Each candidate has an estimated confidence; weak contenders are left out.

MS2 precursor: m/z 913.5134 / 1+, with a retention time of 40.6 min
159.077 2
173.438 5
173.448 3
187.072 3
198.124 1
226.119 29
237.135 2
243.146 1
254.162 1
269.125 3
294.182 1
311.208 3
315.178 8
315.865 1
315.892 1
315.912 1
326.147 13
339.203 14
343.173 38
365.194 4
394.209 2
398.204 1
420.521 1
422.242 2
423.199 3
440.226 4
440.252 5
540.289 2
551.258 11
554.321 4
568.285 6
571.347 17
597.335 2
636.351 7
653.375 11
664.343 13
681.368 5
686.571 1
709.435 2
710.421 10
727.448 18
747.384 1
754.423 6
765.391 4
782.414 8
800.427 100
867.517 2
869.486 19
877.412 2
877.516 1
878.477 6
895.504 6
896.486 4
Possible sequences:
  GERPQITI 0.99
Mods: none
Elemental formula: C39H68N12O13
Calculated monoisotopic mass: 912.5029 Da
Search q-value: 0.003
From protein: Histone acetyltransferase KAT5 (KAT5, Q92993)
Position in protein: 434-441
Species: Homo sapiens
Measured neutral mass: 912.506 Da
Stretches of unproven order: G1-E2
Peak labels: y5 at 571.347 | y6 at 727.448 | b2 at 187.072 | b3 at 343.173 | b4 at 440.226 | b5 at 568.285 | b6 at 681.368 | b7 at 782.414 | y5-NH3 at 554.321 | y6-H2O at 709.435 | y6-NH3 at 710.421 | b4-NH3 at 423.199 | b5-NH3 at 551.258 | b6-NH3 at 664.343 | b7-NH3 at 765.391 | a2 at 159.077 | a3 at 315.178 | a5 at 540.289 | a6 at 653.375 | a7 at 754.423 | precursor-H2O at 895.504 | precursor-NH3 at 896.486 | int(PQI) at 339.203 | int(PQIT) at 440.252

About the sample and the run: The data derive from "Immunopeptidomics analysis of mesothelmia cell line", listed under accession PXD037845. The biological material was derived from Homo sapiens. No protease was added before measurement. Note that the instrument was Orbitrap Fusion.